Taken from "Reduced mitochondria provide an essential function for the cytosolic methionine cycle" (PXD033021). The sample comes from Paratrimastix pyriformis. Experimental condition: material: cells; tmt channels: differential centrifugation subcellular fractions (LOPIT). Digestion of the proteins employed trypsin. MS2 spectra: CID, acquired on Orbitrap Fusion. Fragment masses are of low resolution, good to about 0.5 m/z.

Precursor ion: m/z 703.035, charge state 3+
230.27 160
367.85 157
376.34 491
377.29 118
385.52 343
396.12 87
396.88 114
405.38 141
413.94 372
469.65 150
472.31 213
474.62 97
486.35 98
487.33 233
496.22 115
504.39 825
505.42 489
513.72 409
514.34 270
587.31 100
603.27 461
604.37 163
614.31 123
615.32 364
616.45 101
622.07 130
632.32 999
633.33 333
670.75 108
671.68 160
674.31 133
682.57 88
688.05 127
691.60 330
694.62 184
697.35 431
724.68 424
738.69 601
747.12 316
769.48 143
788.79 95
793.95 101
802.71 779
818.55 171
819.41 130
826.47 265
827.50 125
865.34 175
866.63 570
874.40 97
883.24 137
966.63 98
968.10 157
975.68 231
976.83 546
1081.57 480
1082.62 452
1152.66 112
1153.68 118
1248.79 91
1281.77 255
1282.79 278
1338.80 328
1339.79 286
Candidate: (+229.16)-LEMVYTDAEGHQQK(+229.16) (prob. 99%)
Calculated mass: 2106.0821 Da; Matched intensity: 59%; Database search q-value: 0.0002; Protein match: Isocitrate dehydrogenase [NADP] (PAPYR_1538, A0ABQ8USP9); Protein positions: 154-167; Species: Paratrimastix pyriformis; Precursor neutral mass: 2106.083 Da
Peak identities:
376.34  y1
504.39  y2
769.48  y4
385.52  y4(2+)
826.47  y5
413.94  y5(2+)
513.72  y7(2+)
622.07  y9(2+)
818.55  y12(2+)
883.24  y13(2+)
472.31  b2
603.27  b3
865.34  b5
966.63  b6
1081.57  b7
1152.66  b8
1281.77  b9
1338.80  b10
738.69  b11(2+)
802.71  b12(2+)
866.63  b13(2+)
486.35  y2-H2O
487.33  y2-NH3
614.31  y3-H2O
632.32  y3 or b9-H2O(2+)
697.35  prec-H2O(3+)
377.29  y1 13C
604.37  b3 13C
827.50  y5 13C
1339.79  b10 13C